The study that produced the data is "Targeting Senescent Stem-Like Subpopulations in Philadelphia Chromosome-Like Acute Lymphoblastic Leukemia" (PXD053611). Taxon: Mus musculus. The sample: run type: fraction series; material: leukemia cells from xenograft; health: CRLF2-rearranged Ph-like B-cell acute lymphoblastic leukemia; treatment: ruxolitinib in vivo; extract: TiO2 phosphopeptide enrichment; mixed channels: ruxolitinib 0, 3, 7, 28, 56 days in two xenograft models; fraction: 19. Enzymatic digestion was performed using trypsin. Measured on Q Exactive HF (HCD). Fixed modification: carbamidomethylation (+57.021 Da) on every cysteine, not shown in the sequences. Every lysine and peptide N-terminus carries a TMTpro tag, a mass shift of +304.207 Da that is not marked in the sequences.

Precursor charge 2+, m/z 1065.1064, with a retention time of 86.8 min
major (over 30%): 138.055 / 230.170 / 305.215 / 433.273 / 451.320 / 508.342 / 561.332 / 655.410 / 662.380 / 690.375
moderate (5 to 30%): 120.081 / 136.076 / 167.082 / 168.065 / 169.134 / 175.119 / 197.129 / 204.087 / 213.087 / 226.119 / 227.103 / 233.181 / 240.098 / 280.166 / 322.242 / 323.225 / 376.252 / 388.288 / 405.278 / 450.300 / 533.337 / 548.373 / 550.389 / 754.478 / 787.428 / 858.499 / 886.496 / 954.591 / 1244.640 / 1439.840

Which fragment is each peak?
imm F (120.08), PV-CO internal (169.13), PV internal (197.13), EP internal (227.10), intact tag (305.22), a1 (405.28), b1 (433.27), y1 (451.32), y2 (508.34), a2 (533.34), b2 (561.33), y3 (655.41), a3 (662.38), b3 (690.38), y4 (754.48), b4 (787.43), a5 (858.50), b5 (886.50), y6 (954.59), b9-H2O (1244.64), y11 (1439.84)

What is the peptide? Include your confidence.
  QQEPVTSTSLVFGK: 99%